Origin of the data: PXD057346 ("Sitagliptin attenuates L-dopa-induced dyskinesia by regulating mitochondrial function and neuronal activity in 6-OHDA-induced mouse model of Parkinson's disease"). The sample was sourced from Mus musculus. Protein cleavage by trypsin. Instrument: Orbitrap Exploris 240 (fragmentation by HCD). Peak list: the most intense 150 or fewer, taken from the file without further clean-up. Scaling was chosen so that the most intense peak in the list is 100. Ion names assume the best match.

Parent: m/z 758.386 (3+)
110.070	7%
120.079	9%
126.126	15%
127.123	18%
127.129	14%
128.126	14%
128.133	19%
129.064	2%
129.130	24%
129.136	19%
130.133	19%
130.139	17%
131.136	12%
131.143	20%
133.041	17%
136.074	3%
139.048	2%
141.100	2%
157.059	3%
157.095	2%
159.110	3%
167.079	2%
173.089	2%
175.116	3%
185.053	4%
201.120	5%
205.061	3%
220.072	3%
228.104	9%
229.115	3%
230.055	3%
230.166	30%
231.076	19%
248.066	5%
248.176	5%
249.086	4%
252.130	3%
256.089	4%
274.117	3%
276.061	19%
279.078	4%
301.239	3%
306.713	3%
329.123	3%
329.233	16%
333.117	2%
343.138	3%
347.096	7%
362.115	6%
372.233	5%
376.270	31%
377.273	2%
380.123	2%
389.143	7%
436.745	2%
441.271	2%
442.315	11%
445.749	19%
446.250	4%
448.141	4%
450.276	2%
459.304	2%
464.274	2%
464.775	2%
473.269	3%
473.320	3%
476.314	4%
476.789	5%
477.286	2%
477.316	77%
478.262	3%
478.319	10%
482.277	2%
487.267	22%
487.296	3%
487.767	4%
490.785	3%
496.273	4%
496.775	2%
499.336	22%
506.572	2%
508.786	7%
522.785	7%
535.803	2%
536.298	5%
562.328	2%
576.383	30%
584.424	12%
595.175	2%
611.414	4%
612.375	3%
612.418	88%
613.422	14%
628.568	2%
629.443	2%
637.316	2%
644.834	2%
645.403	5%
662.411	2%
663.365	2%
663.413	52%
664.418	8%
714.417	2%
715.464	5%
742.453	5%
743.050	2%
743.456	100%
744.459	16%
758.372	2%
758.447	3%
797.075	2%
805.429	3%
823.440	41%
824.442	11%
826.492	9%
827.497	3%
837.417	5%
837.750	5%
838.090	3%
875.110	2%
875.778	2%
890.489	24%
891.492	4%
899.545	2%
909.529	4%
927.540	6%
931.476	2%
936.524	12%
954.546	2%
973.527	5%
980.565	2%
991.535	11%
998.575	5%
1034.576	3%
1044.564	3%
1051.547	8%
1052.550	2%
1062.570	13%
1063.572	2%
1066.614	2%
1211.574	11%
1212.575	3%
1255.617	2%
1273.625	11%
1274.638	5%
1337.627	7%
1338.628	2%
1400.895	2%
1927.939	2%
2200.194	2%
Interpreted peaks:
ion	m/z
y1	376.270
y2	477.316
y3	576.383
y4	663.413
y5	823.440
y6	936.524
y7	1051.547
y8	1211.574
b1	329.233
b2	442.315
b3	499.336
b4	612.418
b5	743.456
b6	890.489
b7	991.535
b8	1062.570
b10	1337.627
y2-H2O	459.304
y4-H2O	645.403
y5-H2O	805.429
b6-CH4SO	826.492
b7-CH4SO	927.540
b7-H2O	973.527
b8-CH4SO	998.575
b8-H2O	1044.564
b10-CH4SO	1273.625
a1	301.239
a4	584.424
a5	715.464
a8	1034.576
int TA	173.089
int VT	201.120
int C(cam)S-CO	220.072
int DL	229.115
int C(cam)S-H2O	230.055
int M(ox)T-H2O	231.076
int C(cam)S	248.066
int M(ox)T	249.086
int LC(cam)	274.117
int C(cam)D	276.061
int MM(ox)	279.078
int TAC(cam)	333.117
int AC(cam)D	347.096
int MM(ox)T-H2O	362.115
int MM(ox)T	380.123
int C(cam)DL	389.143
int TAC(cam)D	448.141
immonium C(cam)	133.041
intact tag	230.166
reporter ion	126.126
reporter ion	127.123
reporter ion	127.129
reporter ion	128.126
reporter ion	128.133
reporter ion	129.130
reporter ion	129.136
reporter ion	130.133
reporter ion	130.139
reporter ion	131.136
reporter ion	131.143
y1+i	377.273
y2+i	478.319
b4+i	613.422
y4+i	664.418
b5+i	744.459
y5+i	824.442
b6-CH4SO+i	827.497
b6+i	891.492
y7+i	1052.550
b8+i	1063.572
y8+i	1212.575
b10-CH4SO+i	1274.638
b10+i	1338.628
Interpretation: (tmt)-VIGLMM(ox)TAC(cam)DLC(cam)SVTK(tmt) (confidence 99%)
Modified residues: a TMT 6/10/11-plex tag on the N-terminus, oxidation on M6, carbamidomethylation on C9, carbamidomethylation on C12 and a TMT 6/10/11-plex tag on K16
Calculated mass: 2272.1705 Da
Explained intensity: 79%
Bonds covered: 15 of 15
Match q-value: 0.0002
Measured neutral mass: 2272.136 Da
Order taken from the database: none